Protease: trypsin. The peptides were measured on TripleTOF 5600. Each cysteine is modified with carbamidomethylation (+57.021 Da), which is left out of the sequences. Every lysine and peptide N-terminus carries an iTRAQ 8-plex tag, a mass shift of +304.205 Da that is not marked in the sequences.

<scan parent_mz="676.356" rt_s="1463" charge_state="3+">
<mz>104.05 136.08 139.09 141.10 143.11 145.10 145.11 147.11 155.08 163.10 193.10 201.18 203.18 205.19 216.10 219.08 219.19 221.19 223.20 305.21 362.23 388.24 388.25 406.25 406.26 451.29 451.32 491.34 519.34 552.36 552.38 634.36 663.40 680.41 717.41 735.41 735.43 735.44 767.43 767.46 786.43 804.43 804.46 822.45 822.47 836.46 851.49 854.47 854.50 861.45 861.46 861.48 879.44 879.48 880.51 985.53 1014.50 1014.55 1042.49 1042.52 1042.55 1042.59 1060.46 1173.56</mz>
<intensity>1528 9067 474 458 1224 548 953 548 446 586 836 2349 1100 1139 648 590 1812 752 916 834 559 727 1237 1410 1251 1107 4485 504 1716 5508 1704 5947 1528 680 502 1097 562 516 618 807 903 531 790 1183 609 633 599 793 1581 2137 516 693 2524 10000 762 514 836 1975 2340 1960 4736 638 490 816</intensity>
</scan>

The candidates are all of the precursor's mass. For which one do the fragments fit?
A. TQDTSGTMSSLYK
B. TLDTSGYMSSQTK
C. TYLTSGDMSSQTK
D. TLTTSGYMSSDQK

B - TLDTSGYMSSQTK.

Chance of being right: 99%
Annotation: y1 451.32; y2 552.36; y4 767.46; y5 854.50; y6 985.53; b1 406.26; b2 519.34; b3 634.36; b4 735.43; b5 822.45; b6 879.48; b7 1042.55; b8 1173.56; y3-NH3 663.40; y5-H2O 836.46; b4-H2O 717.41; b5-H2O 804.43; b6-H2O 861.46; a2 491.34; int(SQ) 216.10; int(MS) 219.08; imm M 104.05; imm Y 136.08; intact tag 305.21